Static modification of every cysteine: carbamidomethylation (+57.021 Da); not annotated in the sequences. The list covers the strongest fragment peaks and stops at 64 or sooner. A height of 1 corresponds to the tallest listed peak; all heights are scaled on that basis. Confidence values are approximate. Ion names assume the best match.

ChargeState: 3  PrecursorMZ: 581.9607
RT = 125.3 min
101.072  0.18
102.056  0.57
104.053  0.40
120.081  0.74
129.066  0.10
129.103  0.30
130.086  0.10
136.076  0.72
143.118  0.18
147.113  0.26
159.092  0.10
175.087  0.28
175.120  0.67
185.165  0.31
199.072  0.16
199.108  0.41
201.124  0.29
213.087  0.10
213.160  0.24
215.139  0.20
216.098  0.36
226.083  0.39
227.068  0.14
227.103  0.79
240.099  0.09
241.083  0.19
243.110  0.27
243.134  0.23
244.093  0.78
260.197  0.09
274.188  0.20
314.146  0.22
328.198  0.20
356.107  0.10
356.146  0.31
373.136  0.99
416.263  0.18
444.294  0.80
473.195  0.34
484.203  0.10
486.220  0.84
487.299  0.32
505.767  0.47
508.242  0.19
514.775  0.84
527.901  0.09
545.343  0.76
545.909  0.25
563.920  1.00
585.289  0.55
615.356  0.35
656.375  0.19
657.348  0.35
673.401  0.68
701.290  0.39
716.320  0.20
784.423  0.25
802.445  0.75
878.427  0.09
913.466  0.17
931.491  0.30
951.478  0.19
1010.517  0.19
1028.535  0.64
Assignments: {"y1": 175.120, "y2": 274.188, "y4": 444.294, "y5": 545.343, "y6": 673.401, "y7": 802.445, "y8": 931.491, "y9": 1028.535, "y9²⁺": 514.775, "b2": 244.093, "b3": 373.136, "b4": 486.220, "b5": 585.289, "y6-NH3": 656.375, "y6-H2O²⁺": 328.198, "y9-H2O²⁺": 505.767, "b2-H2O": 226.083, "b2-NH3": 227.068, "b3-NH3": 356.107, "a2": 216.098, "internal IV-CO": 185.165, "internal PE-CO": 199.108, "internal IV": 213.160, "internal EI-CO": 215.139, "internal PE": 227.103, "internal EI": 243.134, "internal PEE": 356.146, "internal PEEQ": 484.203, "immonium Q": 101.072, "immonium E": 102.056, "immonium M": 104.053}
Proposed peptides:
1) NEEIVMPEEQTGLVR (almost certain)
Precursor mass error: +5.4 ppm
Neutral mass: 1742.860 Da

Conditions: In terms of species, the sample is from Homo sapiens. Sample conditions: material: colorectal tissue, microdissected cells (FFPE); clinical group: adenoma. The protease used was trypsin. Fragmentation = HCD.